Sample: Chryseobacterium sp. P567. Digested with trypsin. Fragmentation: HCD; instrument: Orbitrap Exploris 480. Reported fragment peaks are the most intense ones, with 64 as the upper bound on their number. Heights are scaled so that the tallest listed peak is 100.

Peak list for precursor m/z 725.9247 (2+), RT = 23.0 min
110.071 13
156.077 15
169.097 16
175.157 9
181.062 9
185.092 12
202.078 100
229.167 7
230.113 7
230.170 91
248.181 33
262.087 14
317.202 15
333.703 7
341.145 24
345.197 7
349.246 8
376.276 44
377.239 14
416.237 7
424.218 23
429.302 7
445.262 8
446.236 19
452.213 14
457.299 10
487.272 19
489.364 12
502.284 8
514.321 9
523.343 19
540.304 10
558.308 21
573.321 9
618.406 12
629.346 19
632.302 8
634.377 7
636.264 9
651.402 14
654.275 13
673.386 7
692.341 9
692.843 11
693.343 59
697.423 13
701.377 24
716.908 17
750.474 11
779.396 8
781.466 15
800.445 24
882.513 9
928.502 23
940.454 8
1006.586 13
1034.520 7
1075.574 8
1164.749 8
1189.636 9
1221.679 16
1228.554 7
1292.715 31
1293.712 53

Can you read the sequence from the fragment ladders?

Neutral precursor mass: 1449.835 Da, from m/z 725.9247 at charge 2+.

y series from the C-terminal end, starting value H2O + H+ (19.018):
y1 376.276: +357.258 = K(+229.16)
y2 523.343: +147.067 = F
y3 651.402: +128.059 = Q
y4 750.474: +99.072 = V
y? 1006.586: +256.112 = perhaps Q + Q
Final y -> MH+: 444.26 = tentatively N + T, or Q + S, after taking off the terminal +229.16, order unknown

In the b series, reading runs from the N-terminus and begins at a proton (1.007):
b1 317.202: +316.195 = S with the terminal +229.16
b2 445.262: +128.060 = Q
b3 502.284: +57.022 = G
b4 573.321: +71.037 = A
b5 701.377: +128.056 = Q
b6 800.445: +99.068 = V
b7 928.502: +128.057 = Q
b8 1075.574: +147.072 = F
Subtract the last b ion from the whole peptide (MH+, less water): 357.26 = K(+229.16)

matched_peptide = [+229.1629]-SQGAQVQFK[+229.1629]; calculated_mass = 1449.835 Da.

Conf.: almost certain
Peak identities:
- 230.170: tag ion
- 317.202: b1+
- 376.276: y1+
- 445.262: b2+
- 502.284: b3+
- 523.343: y2+
- 573.321: b4+
- 634.377: y3-NH3+
- 651.402: y3+
- 673.386: a5+
- 701.377: b5+
- 750.474: y4+
- 800.445: b6+
- 928.502: b7+
- 1006.586: y7+
- 1075.574: b8+